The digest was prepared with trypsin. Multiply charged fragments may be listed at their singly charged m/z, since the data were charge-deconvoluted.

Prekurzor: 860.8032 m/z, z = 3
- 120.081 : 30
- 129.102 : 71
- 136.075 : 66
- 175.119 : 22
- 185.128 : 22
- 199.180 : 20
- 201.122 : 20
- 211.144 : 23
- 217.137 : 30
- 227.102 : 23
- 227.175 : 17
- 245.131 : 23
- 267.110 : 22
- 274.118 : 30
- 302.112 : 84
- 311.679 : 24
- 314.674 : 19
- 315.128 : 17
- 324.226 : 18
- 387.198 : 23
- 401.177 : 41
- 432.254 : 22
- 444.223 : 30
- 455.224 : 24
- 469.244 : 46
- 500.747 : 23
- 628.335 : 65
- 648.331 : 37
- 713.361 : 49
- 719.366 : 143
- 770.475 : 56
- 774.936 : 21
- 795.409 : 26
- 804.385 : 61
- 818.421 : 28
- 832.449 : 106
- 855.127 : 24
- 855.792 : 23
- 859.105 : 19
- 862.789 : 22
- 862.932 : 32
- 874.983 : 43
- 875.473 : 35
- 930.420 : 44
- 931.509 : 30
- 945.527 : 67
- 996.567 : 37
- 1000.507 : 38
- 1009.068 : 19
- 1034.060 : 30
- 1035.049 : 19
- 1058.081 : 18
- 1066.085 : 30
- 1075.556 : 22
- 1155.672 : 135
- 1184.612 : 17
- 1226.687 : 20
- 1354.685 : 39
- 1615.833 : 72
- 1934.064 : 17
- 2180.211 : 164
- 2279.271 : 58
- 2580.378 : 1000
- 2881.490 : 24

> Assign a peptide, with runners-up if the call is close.
- DWVLNEFKHGKAPILIATDVASR | secure

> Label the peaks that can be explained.
120.081 [immonium F] | 175.119 [y1] | 274.118 [a2] | 302.112 [b2] | 324.226 [internal PIL] | 401.177 [b3] | 432.254 [y4] | 648.331 [y6] | 713.361 [b12^2+] | 719.366 [y7] | 774.936 [y15^2+] | 818.421 [b14^2+] | 832.449 [y8] | 855.127 [parent-NH3^3+] | 874.983 [b15^2+] | 931.509 [b16^2+] | 945.527 [y9] | 1009.068 [b18-NH3^2+] | 1034.060 [y19^2+] | 1066.085 [b19-H2O^2+] | 1155.672 [y11] | 1226.687 [y12] | 1354.685 [b11] | 2180.211 [y20] | 2279.271 [y21] | 2580.378 [parent]

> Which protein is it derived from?
Probable ATP-dependent RNA helicase DDX5 (DDX5, P17844, Homo sapiens), residues 381 to 403 (not unique: other genes encoding it, 1).

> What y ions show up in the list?
y1, y4, y6, y7, y8, y9, y11, y12, y15, y19, y20 and y21.

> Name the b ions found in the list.
b2, b3, b11, b12, b14, b15 and b16.

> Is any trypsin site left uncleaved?
The number of missed sites is 2: after K8 and K11.